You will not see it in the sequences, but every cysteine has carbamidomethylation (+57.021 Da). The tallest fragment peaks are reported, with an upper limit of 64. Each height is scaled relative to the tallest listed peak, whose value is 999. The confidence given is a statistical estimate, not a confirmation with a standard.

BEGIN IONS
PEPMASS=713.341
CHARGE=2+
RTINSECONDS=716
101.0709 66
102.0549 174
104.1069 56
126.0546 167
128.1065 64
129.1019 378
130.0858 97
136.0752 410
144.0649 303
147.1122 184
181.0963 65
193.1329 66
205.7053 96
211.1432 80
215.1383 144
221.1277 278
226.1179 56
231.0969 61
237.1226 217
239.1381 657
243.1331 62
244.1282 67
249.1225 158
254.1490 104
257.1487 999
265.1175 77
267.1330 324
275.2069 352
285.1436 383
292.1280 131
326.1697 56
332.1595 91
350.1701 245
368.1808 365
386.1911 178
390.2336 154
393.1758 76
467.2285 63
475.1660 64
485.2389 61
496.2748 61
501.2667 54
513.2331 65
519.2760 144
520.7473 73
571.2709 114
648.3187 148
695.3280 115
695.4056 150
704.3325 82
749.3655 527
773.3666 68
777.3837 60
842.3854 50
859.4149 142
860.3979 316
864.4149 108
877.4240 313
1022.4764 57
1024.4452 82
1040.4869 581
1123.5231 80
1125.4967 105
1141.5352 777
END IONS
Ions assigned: 147.1122 y1, 275.2069 y2, 390.2336 y3, 519.2760 y4, 648.3187 y5, 749.3655 y6, 877.4240 y7, 1040.4869 y8, 520.7473 y8^2+, 1141.5352 y9, 571.2709 y9^2+, 285.1436 b2, 386.1911 b3, 129.1019 y1-H2O, 130.0858 y1-NH3, 501.2667 y4-H2O, 859.4149 y7-H2O, 860.3979 y7-NH3, 1022.4764 y8-H2O, 1123.5231 y9-H2O, 267.1330 b2-H2O, 368.1808 b3-H2O, 144.0649 a1, 257.1487 a2, 704.3325 precursor-H2O^2+, 215.1383 int LT, 231.0969 int TE, 237.1226 int TY-CO, 244.1282 int DK, 265.1175 int TY, 292.1280 int YQ, 393.1758 int TYQ, 475.1660 int TEED, 101.0709 imm(Q), 102.0549 imm(E), 136.0752 imm(Y)
Assignment: [Acetyl]-ELTYQTEEDKK - probable, 85%; or other - outside chance, 15%
Mods: acetylation on the N-terminus
Formula: C61H96N14O25
Matched intensity: 72%
Backbone bonds with an ion: 9 of 10
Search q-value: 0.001
From protein: Myosin-6 (Myh6, Q02566)
Position in protein: 1851-1861
Measured neutral mass: 1424.667 Da
Residues the ladder does not order: E1-L2

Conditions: Sample origin: Mus musculus. The sample: genotype: wild type; treatment: anti-MCCA antibody pull-down. Cleavage enzyme: trypsin. Acquired on Q Exactive with HCD.